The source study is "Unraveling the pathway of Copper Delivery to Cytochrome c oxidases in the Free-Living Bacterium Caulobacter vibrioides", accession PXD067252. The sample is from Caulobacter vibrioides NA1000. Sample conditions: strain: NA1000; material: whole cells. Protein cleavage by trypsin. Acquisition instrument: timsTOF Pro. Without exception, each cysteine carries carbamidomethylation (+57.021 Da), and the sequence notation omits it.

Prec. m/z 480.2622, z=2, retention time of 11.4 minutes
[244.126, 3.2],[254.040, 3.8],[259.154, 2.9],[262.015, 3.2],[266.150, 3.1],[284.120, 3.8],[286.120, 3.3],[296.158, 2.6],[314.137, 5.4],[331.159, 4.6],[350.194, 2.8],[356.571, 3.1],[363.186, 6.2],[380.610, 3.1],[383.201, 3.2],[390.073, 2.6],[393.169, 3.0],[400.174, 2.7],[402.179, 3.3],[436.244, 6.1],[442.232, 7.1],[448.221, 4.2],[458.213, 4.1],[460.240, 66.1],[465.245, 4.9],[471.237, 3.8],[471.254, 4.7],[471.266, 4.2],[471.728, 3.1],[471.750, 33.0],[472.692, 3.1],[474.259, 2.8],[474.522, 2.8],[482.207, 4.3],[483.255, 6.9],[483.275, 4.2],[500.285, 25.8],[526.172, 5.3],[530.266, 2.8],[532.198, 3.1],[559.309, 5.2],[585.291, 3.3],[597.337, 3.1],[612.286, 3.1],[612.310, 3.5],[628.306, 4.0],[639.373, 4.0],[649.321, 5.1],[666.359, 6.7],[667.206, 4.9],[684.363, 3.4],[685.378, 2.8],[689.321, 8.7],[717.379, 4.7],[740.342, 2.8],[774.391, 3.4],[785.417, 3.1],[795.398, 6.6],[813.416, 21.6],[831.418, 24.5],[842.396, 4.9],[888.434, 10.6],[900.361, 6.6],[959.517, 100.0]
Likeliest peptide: KGGASVPSEK
Probability correct: 0.99
Could also be: n/a
Molecular formula: C40H70N12O15 | Monoisotopic mass: 958.5084 Da | Precursor error: +1.5 ppm | Share of listed intensity explained: 66% | Protein match: General stress protein GsiB (CCNA_01236, A0A0H3C7G4) | Order not shown by the fragments: A4-S5
Assigned peaks:
parent: 959.52
y_4: 460.24
parent-17^2: 471.75
b_6: 500.29
y_9: 831.42
b_9: 813.42
y_4-18: 442.23
b_6-17: 483.26
b_8-18: 666.36
b_9-18: 795.40
y_3: 363.19
int PSE: 314.14
y_5: 559.31
parent-18^2: 471.25
y_7: 717.38
b_8: 684.36
y_8: 774.39
b_5-18: 383.20
b_7: 597.34
a_9: 785.42